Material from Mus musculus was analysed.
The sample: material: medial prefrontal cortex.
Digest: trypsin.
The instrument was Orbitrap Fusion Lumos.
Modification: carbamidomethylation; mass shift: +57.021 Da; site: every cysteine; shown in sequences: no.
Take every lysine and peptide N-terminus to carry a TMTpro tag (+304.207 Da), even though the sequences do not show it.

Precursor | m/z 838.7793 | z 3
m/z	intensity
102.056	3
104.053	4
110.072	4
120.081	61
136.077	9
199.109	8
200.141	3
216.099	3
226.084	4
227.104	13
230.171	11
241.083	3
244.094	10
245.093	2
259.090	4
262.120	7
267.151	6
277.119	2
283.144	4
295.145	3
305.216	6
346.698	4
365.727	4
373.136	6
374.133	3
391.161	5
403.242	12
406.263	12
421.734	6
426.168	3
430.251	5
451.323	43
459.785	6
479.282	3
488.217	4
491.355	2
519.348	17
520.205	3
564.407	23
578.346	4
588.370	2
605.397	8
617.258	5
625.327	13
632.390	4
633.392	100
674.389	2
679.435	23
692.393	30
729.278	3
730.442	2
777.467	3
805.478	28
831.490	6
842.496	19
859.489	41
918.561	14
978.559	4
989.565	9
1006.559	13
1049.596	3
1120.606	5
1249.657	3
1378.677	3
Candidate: TLNPEFNEEFFYDIK, 0.99
Elemental formula: C106[13C]14H174N20[15N]4O34 | Precursor error: +7.4 ppm | Share of listed intensity explained: 73% | Stretches of unproven order: none
What each peak is:
102.056	3	immonium E
104.053	4	unassigned
110.072	4	unassigned
120.081	61	immonium F
136.077	9	immonium Y
199.109	8	internal PE-CO
200.141	3	unassigned
216.099	3	internal NE-CO
226.084	4	internal NE-H2O
227.104	13	internal PE
230.171	11	unassigned
241.083	3	unassigned
244.094	10	internal NE
245.093	2	unassigned
259.090	4	unassigned
262.120	7	internal FN
267.151	6	internal FF-CO
277.119	2	internal EF
283.144	4	unassigned
295.145	3	internal FF
305.216	6	intact tag
346.698	4	unassigned
365.727	4	unassigned
373.136	6	internal NEE
374.133	3	unassigned
391.161	5	internal EFN
403.242	12	unassigned
406.263	12	b1
421.734	6	unassigned
426.168	3	internal FYD
430.251	5	unassigned
451.323	43	y1
459.785	6	unassigned
479.282	3	unassigned
488.217	4	internal NPEF
491.355	2	a2
519.348	17	b2
520.205	3	internal EFNE
564.407	23	y2
578.346	4	unassigned
588.370	2	unassigned
605.397	8	a3
617.258	5	internal PEFNE
625.327	13	unassigned
632.390	4	unassigned
633.392	100	b3
674.389	2	unassigned
679.435	23	y3
692.393	30	unassigned
729.278	3	unassigned
730.442	2	b4
777.467	3	unassigned
805.478	28	unassigned
831.490	6	a5
842.496	19	y4
859.489	41	b5
918.561	14	unassigned
978.559	4	a6
989.565	9	y5
1006.559	13	b6
1049.596	3	unassigned
1120.606	5	b7
1249.657	3	b8
1378.677	3	b9